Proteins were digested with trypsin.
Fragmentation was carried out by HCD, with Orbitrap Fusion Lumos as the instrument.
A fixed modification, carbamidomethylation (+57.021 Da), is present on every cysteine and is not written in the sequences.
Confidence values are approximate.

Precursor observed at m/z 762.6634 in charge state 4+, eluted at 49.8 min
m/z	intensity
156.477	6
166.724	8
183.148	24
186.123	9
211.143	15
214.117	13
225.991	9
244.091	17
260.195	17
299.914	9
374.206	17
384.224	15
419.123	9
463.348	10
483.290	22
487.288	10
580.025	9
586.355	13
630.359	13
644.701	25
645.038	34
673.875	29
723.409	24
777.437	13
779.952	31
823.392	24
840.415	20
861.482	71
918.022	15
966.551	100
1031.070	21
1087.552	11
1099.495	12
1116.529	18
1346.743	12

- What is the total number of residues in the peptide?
  Number of residues: 27.

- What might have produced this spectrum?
  LGVNVDQNFEPLYIVSPEKKSTVTELK (prob. 0.99)

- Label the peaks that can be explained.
  183.148 int. PL-28
186.123 int. VN-28
211.143 int. PL
214.117 int. VN
244.091 int. DQ
260.195 y2
374.206 int. PLY
384.224 b4
483.290 b5
487.288 int. PLYI
586.355 int. PLYIV
630.359 y11(2+)
644.701 y17(3+)
645.038 y17(3+) isotope
673.875 y12(2+)
723.409 y13(2+)
777.437 y7
779.952 y14(2+)
823.392 b8-17
840.415 b8
861.482 y15(2+)
918.022 y16(2+)
966.551 y17(2+)
1031.070 y18(2+)
1099.495 b10-17
1116.529 b10
1346.743 y12